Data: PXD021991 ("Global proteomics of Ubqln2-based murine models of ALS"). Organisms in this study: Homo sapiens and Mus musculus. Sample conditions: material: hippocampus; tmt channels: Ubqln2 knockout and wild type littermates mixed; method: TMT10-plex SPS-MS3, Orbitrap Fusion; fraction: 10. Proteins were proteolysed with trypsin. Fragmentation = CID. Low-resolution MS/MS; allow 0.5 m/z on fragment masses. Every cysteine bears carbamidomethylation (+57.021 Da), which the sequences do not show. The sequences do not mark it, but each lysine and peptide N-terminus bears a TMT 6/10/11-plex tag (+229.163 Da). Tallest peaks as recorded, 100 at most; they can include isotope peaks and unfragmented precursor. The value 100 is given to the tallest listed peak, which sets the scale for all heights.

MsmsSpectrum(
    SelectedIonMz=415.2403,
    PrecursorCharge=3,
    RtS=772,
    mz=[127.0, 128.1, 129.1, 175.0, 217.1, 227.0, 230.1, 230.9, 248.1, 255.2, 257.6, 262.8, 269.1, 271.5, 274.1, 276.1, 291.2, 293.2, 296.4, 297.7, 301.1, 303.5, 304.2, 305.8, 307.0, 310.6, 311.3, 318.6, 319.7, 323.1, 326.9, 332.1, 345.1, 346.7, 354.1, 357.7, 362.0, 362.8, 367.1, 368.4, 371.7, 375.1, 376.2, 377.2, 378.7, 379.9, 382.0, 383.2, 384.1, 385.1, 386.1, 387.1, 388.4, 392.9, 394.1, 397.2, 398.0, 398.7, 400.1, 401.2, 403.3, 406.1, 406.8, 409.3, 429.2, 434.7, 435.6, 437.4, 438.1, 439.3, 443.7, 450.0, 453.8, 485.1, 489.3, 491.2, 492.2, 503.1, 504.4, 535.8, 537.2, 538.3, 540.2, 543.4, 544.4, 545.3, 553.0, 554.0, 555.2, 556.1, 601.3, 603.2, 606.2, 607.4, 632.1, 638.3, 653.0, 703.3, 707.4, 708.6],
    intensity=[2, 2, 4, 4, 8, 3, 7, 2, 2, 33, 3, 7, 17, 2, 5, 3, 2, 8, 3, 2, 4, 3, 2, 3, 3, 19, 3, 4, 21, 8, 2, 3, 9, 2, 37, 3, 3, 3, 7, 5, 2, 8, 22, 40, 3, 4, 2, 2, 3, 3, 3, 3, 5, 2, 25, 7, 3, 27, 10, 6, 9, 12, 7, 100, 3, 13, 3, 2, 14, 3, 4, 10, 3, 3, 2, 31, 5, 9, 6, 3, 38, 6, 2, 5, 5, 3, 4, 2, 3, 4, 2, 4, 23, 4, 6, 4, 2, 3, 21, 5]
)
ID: HAVTDDK
How sure: 95%
Mods: only the fixed ones
Monoisotopic mass: 1242.6974 Da
Mass error: +1.3 ppm
Bond coverage: 6 of 6
Species: Mus musculus
Precursor neutral mass: 1242.699 Da
Labelled peaks: b(3)(2+) = 269.1; b(4)-H2O(2+) = 310.6; b(4)(2+) = 319.7; y(4)-H2O(2+) = 345.1; y(4)(2+) = 354.1; b(1) = 367.1; y(1) = 376.2; b(5)(2+) = 377.2; precursor-H2O(3+) = 409.3; b(6)(2+) = 434.7; b(2) = 438.1; y(2) = 491.2; y(2)+i = 492.2; b(3) = 537.2; b(3)+i = 538.3; y(3) = 606.2; y(3)+i = 607.4; b(4) = 638.3; y(4) = 707.4